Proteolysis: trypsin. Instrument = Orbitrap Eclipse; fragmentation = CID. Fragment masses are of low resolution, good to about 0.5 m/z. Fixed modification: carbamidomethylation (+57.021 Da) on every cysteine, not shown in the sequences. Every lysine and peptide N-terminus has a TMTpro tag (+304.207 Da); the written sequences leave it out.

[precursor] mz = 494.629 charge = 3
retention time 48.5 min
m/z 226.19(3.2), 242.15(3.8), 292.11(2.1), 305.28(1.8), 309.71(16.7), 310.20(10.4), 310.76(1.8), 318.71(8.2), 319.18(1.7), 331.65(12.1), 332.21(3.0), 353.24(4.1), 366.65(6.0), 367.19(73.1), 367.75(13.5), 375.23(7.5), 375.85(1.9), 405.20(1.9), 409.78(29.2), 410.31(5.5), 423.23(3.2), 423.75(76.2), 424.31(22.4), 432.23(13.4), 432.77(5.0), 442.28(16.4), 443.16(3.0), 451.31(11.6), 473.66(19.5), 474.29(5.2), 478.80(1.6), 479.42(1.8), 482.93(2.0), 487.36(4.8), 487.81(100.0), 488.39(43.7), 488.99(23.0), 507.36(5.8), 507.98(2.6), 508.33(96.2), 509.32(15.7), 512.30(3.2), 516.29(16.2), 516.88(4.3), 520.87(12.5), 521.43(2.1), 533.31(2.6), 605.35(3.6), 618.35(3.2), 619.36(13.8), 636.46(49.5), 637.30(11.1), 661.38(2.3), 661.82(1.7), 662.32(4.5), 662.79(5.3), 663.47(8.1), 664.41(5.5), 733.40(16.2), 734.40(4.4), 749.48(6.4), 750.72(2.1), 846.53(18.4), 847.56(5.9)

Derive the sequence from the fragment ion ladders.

Precursor: m/z 494.629; charge: 3+; neutral mass: 1480.865 Da.

y series (read from the C-terminus; start 19.018, water plus a proton):
y1 451.31: +432.29 = K(+304.21)
y2 508.33: +57.02 = G
y3 636.46: +128.13 = Q
y4 749.48: +113.02 = L/I
Gap between the last y ion and the whole peptide (MH+): 732.39 = a gap, not read here

The b ladder begins at 1.007 (a proton) and is read from the N-terminus:
b1 442.28: +441.27 = H with the terminal +304.21
b2 605.35: +163.07 = Y
b3 662.32: +56.97 = G
b4 733.40: +71.08 = A
b5 846.53: +113.13 = L/I
Last b ion to whole peptide (MH+, less water): 617.33 = a gap, not read here

It matches HYGALQGK, which is 1480.865 Da by calculation. These steps cannot tell L from I.

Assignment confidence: 99%
Annotated peaks:
487.81: b6(2+)
508.33: y2
423.75: b5(2+)
367.19: b4(2+)
636.46: y3
846.53: b5
442.28: b1
516.29: b7(2+)
733.40: b4
509.32: y2 iso1
619.36: y3-17
520.87: y7(2+)
331.65: b3(2+)
451.31: y1
637.30: y3 iso1
318.71: y3(2+)
375.23: y4(2+)
749.48: y4
847.56: b5 iso1
662.32: b3
734.40: b4 iso1
605.35: b2
618.35: y3-18
226.19: y1(2+)
443.16: b1 iso1